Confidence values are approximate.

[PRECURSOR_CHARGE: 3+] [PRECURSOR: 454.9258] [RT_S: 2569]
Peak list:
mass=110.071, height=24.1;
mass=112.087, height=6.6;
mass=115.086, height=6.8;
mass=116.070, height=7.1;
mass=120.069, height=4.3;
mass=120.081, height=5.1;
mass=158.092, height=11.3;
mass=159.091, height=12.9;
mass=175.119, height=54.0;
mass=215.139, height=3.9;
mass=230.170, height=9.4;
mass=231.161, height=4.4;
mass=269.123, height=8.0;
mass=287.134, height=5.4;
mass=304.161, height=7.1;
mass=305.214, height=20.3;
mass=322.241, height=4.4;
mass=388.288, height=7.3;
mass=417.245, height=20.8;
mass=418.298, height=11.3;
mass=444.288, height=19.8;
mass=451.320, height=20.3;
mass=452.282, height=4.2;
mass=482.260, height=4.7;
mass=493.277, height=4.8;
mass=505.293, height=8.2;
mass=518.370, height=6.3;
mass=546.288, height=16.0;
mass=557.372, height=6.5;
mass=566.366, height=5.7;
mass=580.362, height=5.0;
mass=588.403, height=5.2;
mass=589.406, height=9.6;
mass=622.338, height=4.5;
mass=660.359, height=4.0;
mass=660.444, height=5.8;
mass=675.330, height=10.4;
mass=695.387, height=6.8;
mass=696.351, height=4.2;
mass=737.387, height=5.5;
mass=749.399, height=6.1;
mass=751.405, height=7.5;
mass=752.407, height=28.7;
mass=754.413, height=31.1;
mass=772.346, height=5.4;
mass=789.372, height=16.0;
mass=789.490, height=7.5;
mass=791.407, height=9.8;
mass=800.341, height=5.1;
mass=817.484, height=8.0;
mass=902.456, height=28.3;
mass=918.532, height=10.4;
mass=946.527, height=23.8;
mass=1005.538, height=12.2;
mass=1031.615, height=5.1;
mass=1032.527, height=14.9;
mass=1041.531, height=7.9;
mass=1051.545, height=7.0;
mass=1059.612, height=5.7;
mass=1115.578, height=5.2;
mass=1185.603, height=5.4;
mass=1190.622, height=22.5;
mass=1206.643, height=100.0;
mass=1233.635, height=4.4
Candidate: [+304.2071]-RLNEELER, about even or [+304.2071]-RINEEIER, about even
Assigned peaks for the first candidate:
y1: 175.119
y7: 902.456
b5: 946.527
y3: 417.245
cleaved tag: 305.214
y6: 789.372
y4: 546.288
y1-NH3: 158.092
y5: 675.330
a5: 918.532
b4: 817.484
a4: 789.490
y2: 304.161
imm. R-NH3: 112.087
b2-NH3: 557.372
a3: 660.444
b6: 1059.612
y6-NH3: 772.346
y2-NH3: 287.134
a6: 1031.615
b1++: 231.161

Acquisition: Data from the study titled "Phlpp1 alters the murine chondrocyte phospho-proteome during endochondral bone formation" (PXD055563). The specimen is from Mus musculus. The sample was digested using trypsin. Instrument = Orbitrap Fusion Lumos.